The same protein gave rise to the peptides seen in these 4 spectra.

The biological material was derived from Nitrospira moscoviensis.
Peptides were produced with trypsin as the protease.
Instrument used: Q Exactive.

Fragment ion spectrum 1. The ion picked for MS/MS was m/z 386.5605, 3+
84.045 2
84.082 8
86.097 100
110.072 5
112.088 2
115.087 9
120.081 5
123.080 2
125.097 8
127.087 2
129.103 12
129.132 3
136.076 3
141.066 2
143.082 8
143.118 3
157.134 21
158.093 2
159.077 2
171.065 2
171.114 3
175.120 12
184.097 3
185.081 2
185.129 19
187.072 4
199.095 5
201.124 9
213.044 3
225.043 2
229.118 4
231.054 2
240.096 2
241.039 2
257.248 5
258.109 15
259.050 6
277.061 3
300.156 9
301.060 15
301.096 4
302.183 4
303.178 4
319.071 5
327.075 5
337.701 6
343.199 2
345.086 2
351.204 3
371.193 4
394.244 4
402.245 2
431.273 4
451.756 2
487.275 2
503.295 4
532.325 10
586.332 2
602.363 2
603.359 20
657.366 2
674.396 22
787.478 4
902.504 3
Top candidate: LAADLAATKQR (99%)
Peak annotations: imm(Q-17) at 84.045, imm(K-17) at 84.082, imm(L/I) at 86.097, imm(R-17) at 112.088, int. AA-28 at 115.087, int. AA at 143.082, a2 at 157.134, y1-17 at 158.093, int. AD-28 at 159.077, y1 at 175.120, b2 at 185.129, int. AD at 187.072, int. DL-28 at 201.124, int. DL at 229.118, int. AAD at 258.109, int. ADL at 300.156, y5^2 at 302.183, y2 at 303.178, y6^2 at 337.701, a4 at 343.199, b4 at 371.193, y7^2 at 394.244, y3 at 431.273, y8^2 at 451.756, y9^2 at 487.275, y4 at 532.325, y5-17 at 586.332, y5 at 603.359, y6-17 at 657.366, y6 at 674.396, y7 at 787.478, y8 at 902.504

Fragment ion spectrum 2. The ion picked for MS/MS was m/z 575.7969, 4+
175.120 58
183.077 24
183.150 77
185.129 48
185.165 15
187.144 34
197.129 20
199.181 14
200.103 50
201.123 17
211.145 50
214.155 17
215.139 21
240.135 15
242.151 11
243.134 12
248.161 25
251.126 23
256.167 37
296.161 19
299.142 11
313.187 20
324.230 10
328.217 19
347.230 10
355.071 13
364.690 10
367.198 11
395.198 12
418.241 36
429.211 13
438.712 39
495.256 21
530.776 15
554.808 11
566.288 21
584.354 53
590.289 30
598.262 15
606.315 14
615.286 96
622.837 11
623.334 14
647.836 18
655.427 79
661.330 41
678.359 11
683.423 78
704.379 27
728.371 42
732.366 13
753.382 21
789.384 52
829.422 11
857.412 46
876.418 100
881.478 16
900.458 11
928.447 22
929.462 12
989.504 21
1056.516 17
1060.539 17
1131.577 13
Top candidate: QRNTDLEAQLAALSGAAGDKDR (99%)
Peak annotations: y1 at 175.120, int. LA at 185.129, int. AQ at 200.103, int. LS at 201.123, int. QL-28 at 214.155, int. LE-28 at 215.139, int. QL at 242.151, int. LE at 243.134, int. LAA at 256.167, b5-18^2 at 299.142, int. AQL at 313.187, b6^2 at 364.690, y8^2 at 395.198, y3 at 418.241, b7^2 at 429.211, y9^2 at 438.712, y10^2 at 495.256, y11^2 at 530.776, y12^2 at 566.288, y5 at 590.289, b5-17 at 598.262, b5 at 615.286, y13^2 at 622.837, y13^2 isotope at 623.334, y6 at 661.330, y14-17^2 at 678.359, b6 at 728.371, y7 at 732.366, y8 at 789.384, a7 at 829.422, b7 at 857.412, y9 at 876.418, a8 at 900.458, b8 at 928.447, y10 at 989.504, b9 at 1056.516, y11 at 1060.539, y12 at 1131.577
Another precursor seems to contribute: VLRGTGVPIIADGGIKFSGDVTK (4+, m/z 575.83): y2 at 248.161, y3 at 347.230, b6 at 584.354, y6 at 606.315, b7 at 683.423, y7 at 753.382, y8 at 881.478

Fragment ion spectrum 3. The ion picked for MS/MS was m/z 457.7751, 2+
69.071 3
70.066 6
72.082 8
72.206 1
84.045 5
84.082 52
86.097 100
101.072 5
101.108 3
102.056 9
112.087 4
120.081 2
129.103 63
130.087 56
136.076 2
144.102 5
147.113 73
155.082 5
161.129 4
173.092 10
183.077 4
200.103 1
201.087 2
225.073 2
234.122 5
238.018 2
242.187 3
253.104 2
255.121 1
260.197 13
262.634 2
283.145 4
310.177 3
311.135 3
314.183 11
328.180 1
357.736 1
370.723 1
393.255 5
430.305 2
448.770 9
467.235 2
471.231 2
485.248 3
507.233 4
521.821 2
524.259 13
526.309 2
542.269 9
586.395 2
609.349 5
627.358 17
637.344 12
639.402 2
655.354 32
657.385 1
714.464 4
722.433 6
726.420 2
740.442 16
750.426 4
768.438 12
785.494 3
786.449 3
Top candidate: EAQRGLIK (99%)
Peak annotations: imm(E-18) at 84.045, imm(K-17) at 84.082, imm(L/I) at 86.097, imm(Q) at 101.072, imm(K) at 101.108, a1 at 102.056, imm(R-17) at 112.087, y1-18 at 129.103, y1-17 at 130.087, y1 at 147.113, a2 at 173.092, b2-18 at 183.077, int. AQ at 200.103, b2 at 201.087, b4-18^2 at 234.122, y2-18 at 242.187, y2 at 260.197, b5-18^2 at 262.634, b3-18 at 311.135, b6^2 at 328.180, y6^2 at 357.736, y7^2 at 393.255, y4 at 430.305, precursor-18^2 at 448.770, b4-18 at 467.235, b4 at 485.248, b5-18 at 524.259, b5 at 542.269, a6 at 627.358, b6-18 at 637.344, b6 at 655.354, y6 at 714.464, a7 at 740.442, b7-18 at 750.426, b7 at 768.438, y7 at 785.494

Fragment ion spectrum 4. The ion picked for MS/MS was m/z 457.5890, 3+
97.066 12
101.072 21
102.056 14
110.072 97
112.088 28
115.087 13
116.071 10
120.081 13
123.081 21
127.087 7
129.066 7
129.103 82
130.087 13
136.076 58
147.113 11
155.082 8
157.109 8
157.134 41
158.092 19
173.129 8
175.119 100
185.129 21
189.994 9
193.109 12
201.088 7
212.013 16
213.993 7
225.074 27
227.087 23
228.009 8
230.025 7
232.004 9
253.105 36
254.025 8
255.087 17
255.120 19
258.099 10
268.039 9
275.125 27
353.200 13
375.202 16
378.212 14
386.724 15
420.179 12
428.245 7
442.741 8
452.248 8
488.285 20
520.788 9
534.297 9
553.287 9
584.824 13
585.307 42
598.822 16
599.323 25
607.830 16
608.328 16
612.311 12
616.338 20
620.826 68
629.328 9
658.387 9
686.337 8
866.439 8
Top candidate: LAERERQLAER (99%)
Peak annotations: imm(Q) at 101.072, imm(E) at 102.056, imm(R-17) at 112.088, y1-18 at 157.109, a2 at 157.134, y1-17 at 158.092, y1 at 175.119, b2 at 185.129, y8^3 at 353.200, y3 at 375.202, b6^2 at 378.212, y6^2 at 386.724, y7-17^2 at 442.741, y4 at 488.285, y8-17^2 at 520.788, b9^2 at 534.297, y9-18^2 at 584.824, y9-17^2 at 585.307, b10^2 at 598.822, b5 at 599.323, y5 at 616.338, y10-17^2 at 620.826, y10^2 at 629.328, b7-17 at 866.439

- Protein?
  Putative Outer membrane protein, OmpA/MotB family (NITMOv2_0198, A0A0K2G6R5).

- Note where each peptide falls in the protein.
  QRNTDLEAQLAALSGAAGDKDR (139-160), LAADLAATKQR (161-171), LAERERQLAER (241-251), EAQRGLIK (271-278).

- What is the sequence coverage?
  In residues: 52 of 415, or 13%.